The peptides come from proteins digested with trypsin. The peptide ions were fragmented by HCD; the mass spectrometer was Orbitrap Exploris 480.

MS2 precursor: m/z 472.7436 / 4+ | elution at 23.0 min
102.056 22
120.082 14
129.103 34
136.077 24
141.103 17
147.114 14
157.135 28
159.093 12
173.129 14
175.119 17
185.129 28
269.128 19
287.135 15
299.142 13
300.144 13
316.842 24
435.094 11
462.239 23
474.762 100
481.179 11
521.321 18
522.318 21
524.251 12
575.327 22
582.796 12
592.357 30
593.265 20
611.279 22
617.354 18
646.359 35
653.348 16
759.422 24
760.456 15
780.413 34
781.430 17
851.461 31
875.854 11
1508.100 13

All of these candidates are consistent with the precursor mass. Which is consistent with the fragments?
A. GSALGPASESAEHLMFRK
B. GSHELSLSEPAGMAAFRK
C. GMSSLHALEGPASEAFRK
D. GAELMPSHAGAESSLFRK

B, which is GSHELSLSEPAGMAAFRK. Matches among the b and y ions: 1 for A, 10 for B, 2 for C and 1 for D.

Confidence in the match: 99%
Fragment ions:
| m/z | ion |
|---|---|
| 147.11 | y1 |
| 521.32 | y4 |
| 592.36 | y5 |
| 780.41 | y7 |
| 851.46 | y8 |
| 474.76 | y9++ |
| 316.84 | y9+++ |
| 582.80 | y11++ |
| 524.25 | b5 |
| 611.28 | b6 |
| 129.10 | y1-H2O |
| 575.33 | y5-NH3 |
| 593.27 | b6-H2O |
| 102.06 | immonium E |
| 120.08 | immonium F |